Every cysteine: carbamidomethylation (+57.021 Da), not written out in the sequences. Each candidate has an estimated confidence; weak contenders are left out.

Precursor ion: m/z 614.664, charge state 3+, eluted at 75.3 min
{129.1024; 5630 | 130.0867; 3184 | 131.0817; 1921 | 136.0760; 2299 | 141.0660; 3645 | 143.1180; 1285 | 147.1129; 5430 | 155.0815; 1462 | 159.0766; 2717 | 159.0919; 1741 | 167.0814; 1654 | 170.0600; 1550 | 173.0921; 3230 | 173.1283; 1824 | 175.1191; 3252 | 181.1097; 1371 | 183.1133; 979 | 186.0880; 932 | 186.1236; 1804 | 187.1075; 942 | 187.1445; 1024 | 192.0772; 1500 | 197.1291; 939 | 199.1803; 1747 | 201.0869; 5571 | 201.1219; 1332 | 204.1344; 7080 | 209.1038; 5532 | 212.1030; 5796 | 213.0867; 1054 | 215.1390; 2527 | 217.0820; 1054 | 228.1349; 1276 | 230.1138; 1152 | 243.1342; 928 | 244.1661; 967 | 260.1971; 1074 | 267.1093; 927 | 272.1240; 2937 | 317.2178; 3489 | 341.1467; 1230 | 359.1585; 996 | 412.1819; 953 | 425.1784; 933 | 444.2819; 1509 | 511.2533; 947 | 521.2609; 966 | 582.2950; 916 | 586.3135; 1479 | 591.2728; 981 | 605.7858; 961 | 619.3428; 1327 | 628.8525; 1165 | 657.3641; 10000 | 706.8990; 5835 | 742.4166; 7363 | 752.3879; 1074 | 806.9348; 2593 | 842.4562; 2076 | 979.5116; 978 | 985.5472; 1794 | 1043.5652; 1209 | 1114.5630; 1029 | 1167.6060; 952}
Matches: {"GTAEAVGGRPDVINSTLGK": "very strong"}
Modifications: none | Elemental formula: C77H132N24O28 | Matched intensity: 69% | Bond coverage: 11 of 18 | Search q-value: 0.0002 | Source protein: Aminotransferase class I/classII large domain-containing protein (CELE_T25B9.1, Q22768) | Taxon: Caenorhabditis elegans | Observed mass: 1840.970 Da
Marked peaks: 129.1024 y1-H2O, 130.0867 y1-NH3, 131.0817 a2, 141.0660 b2-H2O, 147.1129 y1, 155.0815 TA-H2O internal, 159.0766 b2, 173.0921 TA internal, 186.1236 y2-H2O, 187.1075 y2-NH3, 187.1445 TL-CO internal, 197.1291 TL-H2O internal, 201.0869 AE internal, 201.1219 y4-NH3++, 204.1344 y2, 212.1030 b3-H2O, 213.0867 PD internal, 215.1390 TL internal, 228.1349 IN internal, 230.1138 b3, 272.1240 AEA internal, 317.2178 y3, 341.1467 b4-H2O, 359.1585 b4, 412.1819 b5-H2O, 511.2533 b6-H2O, 619.3428 y6, 628.8525 y12++, 657.3641 y13++, 706.8990 y14++, 742.4166 y15++, 806.9348 y16++, 842.4562 y17++, 1043.5652 y10

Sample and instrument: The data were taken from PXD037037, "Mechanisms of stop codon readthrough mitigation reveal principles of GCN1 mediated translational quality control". The study's record names Caenorhabditis elegans and Homo sapiens. Enzymatic digestion was performed using trypsin. Mass spectrometer Q Exactive HF, fragmentation HCD.